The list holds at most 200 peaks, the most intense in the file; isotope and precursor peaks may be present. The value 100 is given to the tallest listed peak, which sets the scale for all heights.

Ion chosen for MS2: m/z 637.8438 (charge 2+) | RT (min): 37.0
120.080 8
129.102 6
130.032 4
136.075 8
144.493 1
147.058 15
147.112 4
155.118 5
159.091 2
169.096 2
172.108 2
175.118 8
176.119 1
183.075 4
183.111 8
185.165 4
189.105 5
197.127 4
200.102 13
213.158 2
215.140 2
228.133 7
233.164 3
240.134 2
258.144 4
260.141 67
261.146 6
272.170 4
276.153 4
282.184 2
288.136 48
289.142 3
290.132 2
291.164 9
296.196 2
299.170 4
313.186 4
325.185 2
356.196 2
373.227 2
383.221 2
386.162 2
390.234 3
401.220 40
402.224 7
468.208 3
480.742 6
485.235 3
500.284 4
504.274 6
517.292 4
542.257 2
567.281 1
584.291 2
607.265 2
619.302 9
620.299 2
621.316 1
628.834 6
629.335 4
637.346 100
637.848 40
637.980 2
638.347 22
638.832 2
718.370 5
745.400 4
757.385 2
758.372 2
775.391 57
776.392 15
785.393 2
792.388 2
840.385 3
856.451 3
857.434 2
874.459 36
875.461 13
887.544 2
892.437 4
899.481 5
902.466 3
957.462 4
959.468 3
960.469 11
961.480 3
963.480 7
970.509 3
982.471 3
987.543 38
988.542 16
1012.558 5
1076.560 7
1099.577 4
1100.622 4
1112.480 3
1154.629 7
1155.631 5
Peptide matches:
1. C(+71.04)LLVGVDNVGSK	0.90
Molecular formula: C54H95N15O18S
Precursor mass error: +2.4 ppm
Bond coverage: 10 of 11
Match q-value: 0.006
From protein: Large ribosomal subunit protein uL10 (rplp-0, Q93572)
Measured neutral mass: 1273.673 Da
Order not fixed by the main ion series: G10-S11
Labelled peaks: 260.141 a2, 775.391 y8, 288.136 b2, 401.220 b3, 987.543 y10, 874.459 y9, 988.542 y10 13C, 776.392 y8 13C, 147.058 a1, 875.461 y9 13C, 619.302 y6, 291.164 y3, 402.224 b3 13C, 129.102 y1-H2O, 628.834 p-H2O 2+, 261.146 a2 13C, 504.274 y5, 718.370 y7, 185.165 internal LV-CO, 1100.622 y11, 500.284 b4, 147.112 y1, 629.335 p-H2O 2+ 13C, 289.142 b2 13C, 970.509 y10-NH3, 856.451 y9-H2O, 390.234 y4, 373.227 a3, 857.434 y9-NH3, 213.158 internal LV, 757.385 y8-H2O

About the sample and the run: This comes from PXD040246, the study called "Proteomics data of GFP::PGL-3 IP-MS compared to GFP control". Sample from Caenorhabditis elegans. The peptides come from proteins digested with trypsin. The spectra come from Orbitrap Exploris 480, and fragmentation was by HCD.